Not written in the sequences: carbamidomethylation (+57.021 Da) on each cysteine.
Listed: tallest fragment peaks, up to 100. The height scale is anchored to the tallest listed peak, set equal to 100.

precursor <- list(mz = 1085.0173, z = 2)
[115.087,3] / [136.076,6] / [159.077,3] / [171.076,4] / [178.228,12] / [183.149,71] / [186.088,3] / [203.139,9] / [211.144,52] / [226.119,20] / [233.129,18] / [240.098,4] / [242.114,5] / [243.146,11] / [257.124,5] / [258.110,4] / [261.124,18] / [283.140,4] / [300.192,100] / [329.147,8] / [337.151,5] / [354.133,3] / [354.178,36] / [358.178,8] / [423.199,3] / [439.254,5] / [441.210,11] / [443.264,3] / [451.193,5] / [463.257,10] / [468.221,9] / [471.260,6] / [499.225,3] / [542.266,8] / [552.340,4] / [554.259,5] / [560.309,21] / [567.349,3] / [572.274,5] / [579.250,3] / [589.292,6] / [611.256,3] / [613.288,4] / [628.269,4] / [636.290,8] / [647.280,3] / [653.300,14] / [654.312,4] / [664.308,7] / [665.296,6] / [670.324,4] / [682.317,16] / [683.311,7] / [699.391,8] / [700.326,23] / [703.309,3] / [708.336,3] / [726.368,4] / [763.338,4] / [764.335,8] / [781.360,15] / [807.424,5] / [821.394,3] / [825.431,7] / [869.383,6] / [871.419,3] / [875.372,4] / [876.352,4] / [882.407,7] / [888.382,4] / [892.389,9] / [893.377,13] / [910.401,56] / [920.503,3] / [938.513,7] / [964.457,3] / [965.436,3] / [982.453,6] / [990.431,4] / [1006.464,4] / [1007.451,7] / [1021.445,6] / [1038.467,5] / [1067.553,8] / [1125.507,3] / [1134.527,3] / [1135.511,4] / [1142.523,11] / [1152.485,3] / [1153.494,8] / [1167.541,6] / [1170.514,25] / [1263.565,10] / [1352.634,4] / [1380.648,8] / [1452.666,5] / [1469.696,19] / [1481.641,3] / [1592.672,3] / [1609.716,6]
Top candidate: SATSPQQPGQGQGQQEPYPIA (high, 99%)
Modified residues: none | Chemical formula: C92H141N27O34 | Precursor mass error: +3.1 ppm | Explained intensity: 35% | Bond coverage: 10 of 20 | Protein: D hordein (A0A8I6WKF6)
Peak annotations:
  203.14 y_2
  300.19 y_3
  463.26 y_4
  560.31 y_5
  1469.70 y_14
  159.08 b_2
  572.27 b_6
  700.33 b_7
  982.45 b_10
  1167.54 b_12
  1352.63 b_14
  1609.72 b_16
  1452.67 y_14-NH3
  242.11 b_3-H2O
  329.15 b_4-H2O
  554.26 b_6-H2O
  682.32 b_7-H2O
  964.46 b_10-H2O
  965.44 b_10-NH3
  283.14 internal QPG
  354.18 internal PQQ
  358.18 internal PYP
  441.21 internal SPQQ
  468.22 internal PGQGQ
  471.26 internal PYPI
  136.08 imm. Y

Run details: Species listed for the study: Hordeum vulgare subsp. vulgare and Komagataella phaffii. Undigested sample; no protease applied. Peptides were fragmented with HCD and the spectra were recorded on Orbitrap Fusion Lumos.